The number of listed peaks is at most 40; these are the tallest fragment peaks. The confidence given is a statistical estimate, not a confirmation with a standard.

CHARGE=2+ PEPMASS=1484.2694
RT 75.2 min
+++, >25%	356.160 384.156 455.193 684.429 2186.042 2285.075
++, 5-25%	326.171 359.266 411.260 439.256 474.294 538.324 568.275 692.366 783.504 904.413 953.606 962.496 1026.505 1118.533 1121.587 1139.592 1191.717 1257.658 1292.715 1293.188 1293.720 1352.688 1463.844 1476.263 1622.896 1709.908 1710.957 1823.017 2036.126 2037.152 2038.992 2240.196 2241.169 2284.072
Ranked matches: {"(+57.02)-YYALC(+57.02)GFGGVLSC(+57.02)GLTHTAVVPLDLVK": 0.70, "none of these": 0.30}
Observed mass: 2966.524 Da
Ions assigned: 326.171 = internal-PLD, 356.160 = a2, 359.266 = y3, 384.156 = b2, 439.256 = internal-PLDL, 455.193 = b3, 474.294 = y4, 538.324 = internal-PLDLV, 568.275 = b4, 684.429 = y6, 783.504 = y7, 953.606 = y9, 1191.717 = y11, 1622.896 = y15, 1823.017 = y17, 2036.126 = y20, 2240.196 = y22, 2284.072 = b21, 2285.075 = b21 iso1

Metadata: Sample source (organism): Homo sapiens. Sample conditions: strain: HEK293T; material: cells; treatment: paclitaxel (mitotic arrest); time: mitosis; medium: DMEM with 10% fetal bovine serum; extract: anti-FLAG immunoprecipitation, in-gel digest. Cleavage enzyme: trypsin. Which instrument and fragmentation? Q Exactive HF and HCD.